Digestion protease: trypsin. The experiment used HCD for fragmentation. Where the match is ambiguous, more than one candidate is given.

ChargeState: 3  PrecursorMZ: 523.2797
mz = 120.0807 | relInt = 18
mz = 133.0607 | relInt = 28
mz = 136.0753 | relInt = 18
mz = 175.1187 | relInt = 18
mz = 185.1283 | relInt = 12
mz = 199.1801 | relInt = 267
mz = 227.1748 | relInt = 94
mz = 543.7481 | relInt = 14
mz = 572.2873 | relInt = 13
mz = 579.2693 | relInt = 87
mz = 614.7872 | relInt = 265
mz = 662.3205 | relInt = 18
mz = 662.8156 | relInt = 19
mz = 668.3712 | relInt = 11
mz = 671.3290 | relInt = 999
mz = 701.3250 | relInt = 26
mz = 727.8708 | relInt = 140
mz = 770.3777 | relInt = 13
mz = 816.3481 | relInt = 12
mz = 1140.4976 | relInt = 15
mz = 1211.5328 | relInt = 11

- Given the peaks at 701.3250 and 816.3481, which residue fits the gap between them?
  Spacing 115.0231 -> aspartate (D), residue mass 115.0269.

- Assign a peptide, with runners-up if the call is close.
  - LILAANRDEFYSR [almost certain]

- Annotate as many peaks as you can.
  175.1187 y1
701.3250 y5
816.3481 y6
543.7481 y8++
579.2693 y9++
614.7872 y10++
671.3290 y11++
727.8708 y12++
227.1748 b2
1140.4976 y9-NH3
1211.5328 y10-NH3
662.3205 y11-H2O++
662.8156 y11-NH3++
199.1801 a2
185.1283 int(LA)
120.0807 imm(F)
136.0753 imm(Y)

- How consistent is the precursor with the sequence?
  The error is +1.2 ppm, given a calculated m/z of 523.2791.

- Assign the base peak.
  It is y11++ at m/z 671.3290: the last 11 residues (LAANRDEFYSR), charge 2+.

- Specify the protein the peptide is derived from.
  Transport and Golgi organization protein 2 homolog (TANGO2, Q6ICL3), residues 20 to 32.